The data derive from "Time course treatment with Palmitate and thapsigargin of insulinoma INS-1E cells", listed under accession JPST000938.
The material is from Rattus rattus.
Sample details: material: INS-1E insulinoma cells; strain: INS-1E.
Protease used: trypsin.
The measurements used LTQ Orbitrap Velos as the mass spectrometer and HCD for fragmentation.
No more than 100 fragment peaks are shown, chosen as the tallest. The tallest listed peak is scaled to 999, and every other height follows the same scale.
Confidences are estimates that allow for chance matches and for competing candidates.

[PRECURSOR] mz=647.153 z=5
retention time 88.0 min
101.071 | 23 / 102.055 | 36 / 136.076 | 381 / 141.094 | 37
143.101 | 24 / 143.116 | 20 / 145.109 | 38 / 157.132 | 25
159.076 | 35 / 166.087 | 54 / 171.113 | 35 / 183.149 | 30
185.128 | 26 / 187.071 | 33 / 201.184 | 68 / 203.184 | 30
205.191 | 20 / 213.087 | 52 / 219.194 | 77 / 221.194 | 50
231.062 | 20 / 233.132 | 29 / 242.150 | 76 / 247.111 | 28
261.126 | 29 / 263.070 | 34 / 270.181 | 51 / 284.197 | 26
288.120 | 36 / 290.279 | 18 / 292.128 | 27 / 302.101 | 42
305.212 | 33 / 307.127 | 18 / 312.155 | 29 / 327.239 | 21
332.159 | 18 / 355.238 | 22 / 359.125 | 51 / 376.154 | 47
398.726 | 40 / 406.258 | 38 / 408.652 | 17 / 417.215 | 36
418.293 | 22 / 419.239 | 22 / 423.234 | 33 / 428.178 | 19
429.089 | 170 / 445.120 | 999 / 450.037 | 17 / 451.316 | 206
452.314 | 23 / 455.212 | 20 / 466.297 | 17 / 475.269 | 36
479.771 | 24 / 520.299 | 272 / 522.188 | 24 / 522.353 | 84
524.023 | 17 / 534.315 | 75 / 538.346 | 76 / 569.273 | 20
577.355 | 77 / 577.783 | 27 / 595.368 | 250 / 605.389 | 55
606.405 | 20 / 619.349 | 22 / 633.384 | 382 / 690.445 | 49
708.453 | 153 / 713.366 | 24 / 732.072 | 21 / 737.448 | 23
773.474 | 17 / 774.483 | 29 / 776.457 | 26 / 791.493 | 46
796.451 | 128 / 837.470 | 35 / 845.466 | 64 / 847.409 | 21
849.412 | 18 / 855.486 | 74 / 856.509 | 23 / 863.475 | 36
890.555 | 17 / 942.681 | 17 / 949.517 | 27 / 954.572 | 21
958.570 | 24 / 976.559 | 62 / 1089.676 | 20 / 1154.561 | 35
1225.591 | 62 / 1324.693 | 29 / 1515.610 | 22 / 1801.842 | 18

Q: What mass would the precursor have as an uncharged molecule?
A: 3230.729 Da, calculated as (m/z − 1.00728) × 5.

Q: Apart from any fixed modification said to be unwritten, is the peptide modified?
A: Yes. Modification list: an iTRAQ 8-plex tag on the N-terminus, oxidation on M22 and an iTRAQ 8-plex tag on K26.

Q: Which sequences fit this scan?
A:
- [+304.2054]-TNLYQDDAVTGEAAGLALGLVM[+15.9949]LGSK[+304.2054] (almost certain)

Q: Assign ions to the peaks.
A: 633.38 (b3); 136.08 (Imm-Y); 520.30 (b2); 595.37 (y3); 451.32 (y1); 708.45 (y4); 796.45 (b4); 577.36 (y3-18); 242.15 (int(AGL)); 538.35 (y2); 534.32 (y7(2+)); 855.49 (y5); 1225.59 (b8); 605.39 (a3); 270.18 (int(GLV)); 690.45 (y4-18); 791.49 (y5-64); 302.10 (int(DDA)); 406.26 (b1); 288.12 (int(TGE)); 102.06 (Imm-E); 417.22 (int(GLVM[+15.9949])); 837.47 (y5-18); 171.11 (int(AV)); 1154.56 (b7); 159.08 (int(TG)); 305.21 (intact tag); 187.07 (int(DA)); 233.13 (int(M[+15.9949]L-28)); 261.13 (int(M[+15.9949]L)); 247.11 (int(VM[+15.9949])); 292.13 (int(YQ)); 284.20 (int(LGL)); 185.13 (int(LA)); 157.13 (int(LA-28)); 522.19 (int(YQDD)); 101.07 (Imm-Q); 452.31 (y1 13C); 419.24 (y5-18(2+)); 143.12 (int(AV-28)); 231.06 (int(DD)); 890.56 (y6-64)